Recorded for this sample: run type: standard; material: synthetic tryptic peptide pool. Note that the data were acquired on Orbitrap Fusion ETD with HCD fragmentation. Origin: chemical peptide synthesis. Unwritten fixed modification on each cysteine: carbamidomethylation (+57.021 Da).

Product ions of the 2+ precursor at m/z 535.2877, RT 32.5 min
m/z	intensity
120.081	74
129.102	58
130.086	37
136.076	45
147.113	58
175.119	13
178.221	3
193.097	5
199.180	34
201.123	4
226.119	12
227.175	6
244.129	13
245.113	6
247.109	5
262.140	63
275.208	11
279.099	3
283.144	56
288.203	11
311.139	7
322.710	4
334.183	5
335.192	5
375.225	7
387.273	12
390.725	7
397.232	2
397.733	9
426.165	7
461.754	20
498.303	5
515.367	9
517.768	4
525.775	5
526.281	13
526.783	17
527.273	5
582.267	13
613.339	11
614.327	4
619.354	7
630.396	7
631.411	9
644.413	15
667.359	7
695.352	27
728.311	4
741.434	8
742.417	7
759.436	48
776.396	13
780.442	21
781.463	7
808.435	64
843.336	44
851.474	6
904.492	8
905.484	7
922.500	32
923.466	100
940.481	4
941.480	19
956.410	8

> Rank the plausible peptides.
FYDRLIDK, very high, 99%

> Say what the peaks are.
923.466 (b(7)), 120.081 (imm(F)), 808.435 (b(6)), 262.140 (y(2)), 147.113 (y(1)), 129.102 (y(1)-H2O), 283.144 (a(2)), 759.436 (y(6)), 136.076 (imm(Y)), 130.086 (y(1)-NH3), 199.180 (internal LI-CO), 922.500 (y(7)), 695.352 (b(5)), 780.442 (a(6)), 461.754 (y(7)++), 526.783 (p-H2O++ M+1), 644.413 (y(5)), 244.129 (y(2)-H2O), 582.267 (b(4)), 526.281 (p-H2O++), 904.492 (y(7)-H2O), 742.417 (y(6)-NH3), 426.165 (b(3)), 667.359 (a(5)), 375.225 (y(3)), 311.139 (b(2)), 905.484 (y(7)-H2O M+1), 227.175 (internal LI), 245.113 (y(2)-NH3), 498.303 (internal DRLI), 322.710 (y(5)++), 279.099 (internal YD)

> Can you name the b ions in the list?
b2, b3, b4, b5, b6 and b7.